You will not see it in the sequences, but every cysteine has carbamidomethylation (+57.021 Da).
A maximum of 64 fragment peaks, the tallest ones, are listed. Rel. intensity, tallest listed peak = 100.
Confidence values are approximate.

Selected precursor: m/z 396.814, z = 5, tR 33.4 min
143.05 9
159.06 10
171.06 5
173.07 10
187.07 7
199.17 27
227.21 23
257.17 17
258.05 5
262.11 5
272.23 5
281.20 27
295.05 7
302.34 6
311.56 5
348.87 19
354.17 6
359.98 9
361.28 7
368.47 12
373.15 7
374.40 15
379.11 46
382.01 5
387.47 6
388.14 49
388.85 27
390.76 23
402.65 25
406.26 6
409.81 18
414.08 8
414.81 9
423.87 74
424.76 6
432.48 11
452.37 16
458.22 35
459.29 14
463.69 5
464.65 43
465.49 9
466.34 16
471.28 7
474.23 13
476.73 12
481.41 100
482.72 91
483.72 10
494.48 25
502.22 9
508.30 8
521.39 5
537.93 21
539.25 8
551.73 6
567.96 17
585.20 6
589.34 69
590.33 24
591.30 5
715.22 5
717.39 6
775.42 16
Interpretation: TREAMWAGITQIRPGHR 99%
PTMs: none | Molecular formula: C85H138N30O23S | Source protein: Methionine aminopeptidase (map, A0A9X5LUK6) | Position in protein: 137-153 | Precursor neutral mass: 1979.034 Da
Peaks accounted for: Imm-W (159.06), y6^2 (368.47), y10^3 (379.11), b6^2 (388.14), b7^2 (423.87), y7^2 (432.48), b8^2 (452.37), b4 (458.22), b4 M+1 (459.29), y12^3 (464.65), y4 (466.34), y8^2 (482.72), y10^2 (567.96), b5 (589.34), b5 M+1 (590.33), b6 (775.42)

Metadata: Taxon: Cutibacterium granulosum DSM 20700. Proteins were cut into peptides with trypsin. Spectra were recorded on Orbitrap Fusion Lumos using CID fragmentation. The fragment scans are low resolution (about ±0.5 m/z).